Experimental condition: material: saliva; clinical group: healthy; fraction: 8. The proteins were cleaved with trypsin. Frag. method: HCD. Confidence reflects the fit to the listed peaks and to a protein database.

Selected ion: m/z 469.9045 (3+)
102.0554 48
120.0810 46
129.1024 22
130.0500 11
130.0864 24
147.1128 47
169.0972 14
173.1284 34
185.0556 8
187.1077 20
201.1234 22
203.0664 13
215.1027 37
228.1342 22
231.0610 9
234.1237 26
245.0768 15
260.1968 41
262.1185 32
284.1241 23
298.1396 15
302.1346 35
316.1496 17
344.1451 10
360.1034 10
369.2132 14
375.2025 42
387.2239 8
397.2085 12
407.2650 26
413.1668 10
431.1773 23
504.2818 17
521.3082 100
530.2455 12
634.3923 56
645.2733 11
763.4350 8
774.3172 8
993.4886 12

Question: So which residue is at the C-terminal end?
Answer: Lysine, K.

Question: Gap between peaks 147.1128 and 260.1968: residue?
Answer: The peaks are 113.0840 apart, matching leucine or isoleucine (L/I) with residue mass 113.0841.

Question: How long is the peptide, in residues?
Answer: Peptide length = 12 residues.

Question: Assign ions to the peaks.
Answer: 102.0554 -> immonium E, 120.0810 -> immonium F, 129.1024 -> y1-H2O, 130.0864 -> y1-NH3, 147.1128 -> y1, 173.1284 -> internal-SL-CO, 185.0556 -> internal-DS-H2O, 187.1077 -> a2, 201.1234 -> internal-SL, 203.0664 -> internal-DS, 215.1027 -> b2, 228.1342 -> internal-IN, 231.0610 -> internal-N[Deamidated]D, 234.1237 -> internal-NF-CO, 245.0768 -> internal-DE, 260.1968 -> y2, 262.1185 -> internal-NF, 284.1241 -> b3-H2O, 298.1396 -> internal-DSL-H2O, 302.1346 -> b3, 316.1496 -> internal-DSL, 344.1451 -> internal-LN[Deamidated]D, 360.1034 -> internal-N[Deamidated]DE, 375.2025 -> internal-INF, 397.2085 -> b4-H2O, 407.2650 -> y3, 431.1773 -> internal-DSLN[Deamidated], 504.2818 -> y4-NH3, 521.3082 -> y4, 530.2455 -> b5, 634.3923 -> y5, 645.2733 -> b6, 763.4350 -> y6, 774.3172 -> b7, 993.4886 -> y8

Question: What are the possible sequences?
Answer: VDSLN[Deamidated]DEINFLK
Assignment confidence: 99%